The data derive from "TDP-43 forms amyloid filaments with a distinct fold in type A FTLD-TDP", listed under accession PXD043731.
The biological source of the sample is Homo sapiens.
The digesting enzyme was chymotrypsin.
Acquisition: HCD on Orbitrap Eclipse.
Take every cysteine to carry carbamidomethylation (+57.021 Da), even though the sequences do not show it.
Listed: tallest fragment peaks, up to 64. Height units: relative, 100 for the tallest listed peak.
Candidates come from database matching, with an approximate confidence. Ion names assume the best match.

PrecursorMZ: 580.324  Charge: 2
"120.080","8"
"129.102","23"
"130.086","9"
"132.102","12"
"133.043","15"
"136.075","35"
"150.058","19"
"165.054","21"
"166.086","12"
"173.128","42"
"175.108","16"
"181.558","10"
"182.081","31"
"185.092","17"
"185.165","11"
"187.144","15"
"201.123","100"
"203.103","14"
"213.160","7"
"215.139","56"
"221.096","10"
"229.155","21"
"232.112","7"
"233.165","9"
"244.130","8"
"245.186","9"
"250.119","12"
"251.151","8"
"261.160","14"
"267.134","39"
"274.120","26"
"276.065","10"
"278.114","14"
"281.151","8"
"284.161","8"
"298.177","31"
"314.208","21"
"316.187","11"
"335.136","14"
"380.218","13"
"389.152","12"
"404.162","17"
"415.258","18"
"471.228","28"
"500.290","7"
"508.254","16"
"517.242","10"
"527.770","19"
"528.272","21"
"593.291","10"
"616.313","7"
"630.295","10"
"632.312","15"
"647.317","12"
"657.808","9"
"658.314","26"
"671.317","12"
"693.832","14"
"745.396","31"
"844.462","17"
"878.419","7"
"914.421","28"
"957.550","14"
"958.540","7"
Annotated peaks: 132.102 is y1 | 229.155 is y2 | 632.312 is y5 | 745.396 is y6 | 844.462 is y7 | 957.550 is y8 | 203.103 is b2 | 316.187 is b3 | 415.258 is b4 | 185.092 is b2-H2O | 298.177 is b3-H2O | 175.108 is a2 | 133.043 is immonium C(cam)
Matches: {"TTLVLCDKPL": "very strong"}
Modifications: only the fixed ones; Calculated mass: 1158.6318 Da; Matched intensity: 20%; Cleavages seen: 6 of 9; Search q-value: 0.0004; Protein match: Superkiller complex protein 2 (SKIC2, Q15477); Measured neutral mass: 1158.633 Da